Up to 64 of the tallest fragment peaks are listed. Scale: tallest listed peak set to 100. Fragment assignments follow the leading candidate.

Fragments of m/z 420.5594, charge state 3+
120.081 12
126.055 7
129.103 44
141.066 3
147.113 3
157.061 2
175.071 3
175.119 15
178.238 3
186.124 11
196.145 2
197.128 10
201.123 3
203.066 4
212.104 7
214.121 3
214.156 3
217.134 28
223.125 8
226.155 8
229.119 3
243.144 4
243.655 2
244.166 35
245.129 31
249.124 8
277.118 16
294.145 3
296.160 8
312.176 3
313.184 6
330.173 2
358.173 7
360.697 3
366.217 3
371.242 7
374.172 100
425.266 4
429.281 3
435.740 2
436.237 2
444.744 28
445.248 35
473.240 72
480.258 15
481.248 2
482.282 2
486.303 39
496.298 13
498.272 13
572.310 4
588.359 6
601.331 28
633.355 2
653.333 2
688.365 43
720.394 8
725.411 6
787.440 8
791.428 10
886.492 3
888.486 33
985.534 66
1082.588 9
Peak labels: y1 147.113, y2 244.166, y4 429.281, y5 486.303, y5(2+) 243.655, y6 601.331, y7 688.365, y8 787.440, y9 886.492, b2 245.129, b3 374.172, b4 473.240, b5 572.310, y1-H2O 129.103, y2-H2O 226.155, a2 217.134, a4 445.248, int. SD-CO 175.071, int. GK 186.124, int. EV-CO 201.123, int. SD 203.066, int. EV 229.119, int. GGK 243.144, int. FE-CO 249.124, int. FE 277.118, int. DGGK 358.173, imm F 120.081
ID: PFEVVSDGGKPK, secure
PTMs: none; Elemental formula: C57H90N14O18; Precursor mass error: +0.5 ppm; Intensity explained: 64%; Backbone bonds with an ion: 9 of 11; Termini: one end was not made by the enzyme; Order not fixed by the main ion series: P1-F2, G9-K10

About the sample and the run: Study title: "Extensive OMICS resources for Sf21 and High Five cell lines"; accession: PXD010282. The study's record names Spodoptera frugiperda and Trichoplusia ni. The sample: strain: High Five; material: cells; extract: tryptic peptides, high pH reversed-phase prefractionated; method: MaxQuant Andromeda peak list, HCD FTMS. The sample was digested using trypsin. Note that fragments of known charge are reported as if singly charged.